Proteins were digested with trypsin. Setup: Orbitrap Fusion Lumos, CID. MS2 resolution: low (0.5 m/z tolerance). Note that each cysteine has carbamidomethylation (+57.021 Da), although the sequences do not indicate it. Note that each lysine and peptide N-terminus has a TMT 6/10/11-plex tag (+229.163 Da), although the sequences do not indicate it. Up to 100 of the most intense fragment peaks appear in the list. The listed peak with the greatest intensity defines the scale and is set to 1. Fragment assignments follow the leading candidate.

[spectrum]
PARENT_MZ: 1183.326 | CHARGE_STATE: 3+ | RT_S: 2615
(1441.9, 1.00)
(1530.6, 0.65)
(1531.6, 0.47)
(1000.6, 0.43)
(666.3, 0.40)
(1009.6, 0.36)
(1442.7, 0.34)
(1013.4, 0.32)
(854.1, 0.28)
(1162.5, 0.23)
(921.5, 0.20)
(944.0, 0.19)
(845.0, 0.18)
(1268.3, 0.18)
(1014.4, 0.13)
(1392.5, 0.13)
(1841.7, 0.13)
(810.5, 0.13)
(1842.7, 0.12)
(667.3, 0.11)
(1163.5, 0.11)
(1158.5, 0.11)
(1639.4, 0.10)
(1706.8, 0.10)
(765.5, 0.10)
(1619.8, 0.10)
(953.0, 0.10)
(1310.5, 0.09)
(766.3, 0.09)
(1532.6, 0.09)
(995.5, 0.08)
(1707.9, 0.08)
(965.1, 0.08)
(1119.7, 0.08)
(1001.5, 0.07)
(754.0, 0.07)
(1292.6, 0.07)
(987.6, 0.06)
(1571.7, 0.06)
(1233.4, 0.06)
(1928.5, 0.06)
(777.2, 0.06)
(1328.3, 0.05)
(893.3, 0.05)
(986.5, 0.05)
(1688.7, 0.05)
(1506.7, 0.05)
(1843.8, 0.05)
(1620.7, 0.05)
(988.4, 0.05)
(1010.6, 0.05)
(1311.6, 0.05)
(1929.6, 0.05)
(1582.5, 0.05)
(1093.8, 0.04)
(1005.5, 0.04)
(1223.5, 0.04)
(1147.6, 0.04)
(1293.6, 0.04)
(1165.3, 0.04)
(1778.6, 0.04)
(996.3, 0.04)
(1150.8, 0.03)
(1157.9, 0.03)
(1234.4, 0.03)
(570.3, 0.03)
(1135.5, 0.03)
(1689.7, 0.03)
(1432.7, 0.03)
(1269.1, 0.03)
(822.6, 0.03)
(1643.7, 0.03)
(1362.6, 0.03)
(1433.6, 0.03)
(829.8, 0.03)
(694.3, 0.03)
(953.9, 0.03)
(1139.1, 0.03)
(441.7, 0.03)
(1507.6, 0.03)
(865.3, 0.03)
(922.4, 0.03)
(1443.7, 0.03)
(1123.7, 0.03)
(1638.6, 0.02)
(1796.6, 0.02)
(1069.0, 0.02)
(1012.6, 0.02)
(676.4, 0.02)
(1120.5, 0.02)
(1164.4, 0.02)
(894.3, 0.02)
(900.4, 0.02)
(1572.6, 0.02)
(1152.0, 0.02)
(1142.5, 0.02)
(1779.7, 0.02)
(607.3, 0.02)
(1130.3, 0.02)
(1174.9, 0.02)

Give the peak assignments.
[(666.3, "y6"), (893.3, "y8"), (1162.5, "y11"), (1362.6, "y13"), (1530.6, "y15"), (766.3, "y15²⁺"), (1841.7, "y18"), (921.5, "y18²⁺"), (965.1, "y19²⁺"), (1119.7, "y22²⁺"), (1268.3, "y25²⁺"), (900.4, "b6"), (1013.4, "b7"), (1223.5, "b9"), (1310.5, "b10"), (1506.7, "b12"), (1619.8, "b13"), (810.5, "b13²⁺"), (1706.8, "b14"), (854.1, "b14²⁺"), (953.0, "b16²⁺"), (1009.6, "b17²⁺"), (1158.5, "b20²⁺"), (1328.3, "b24²⁺"), (1392.5, "b25²⁺"), (1441.9, "b26²⁺"), (1639.4, "b30²⁺"), (995.5, "b7-H2O"), (845.0, "b14-H2O²⁺"), (944.0, "b16-H2O²⁺"), (1000.6, "b17-H2O²⁺"), (667.3, "y6 13C"), (894.3, "y8 13C"), (996.3, "b7-H2O 13C"), (1014.4, "b7 13C"), (1163.5, "y11 13C"), (1311.6, "b10 13C"), (1507.6, "b12 13C"), (1531.6, "y15 13C"), (1620.7, "b13 13C"), (1707.9, "b14 13C"), (1842.7, "y18 13C")]

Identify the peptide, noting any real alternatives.
HAPTYTIPLSPVLSPTLPAEAPTAQVPPSLPR [fairly high]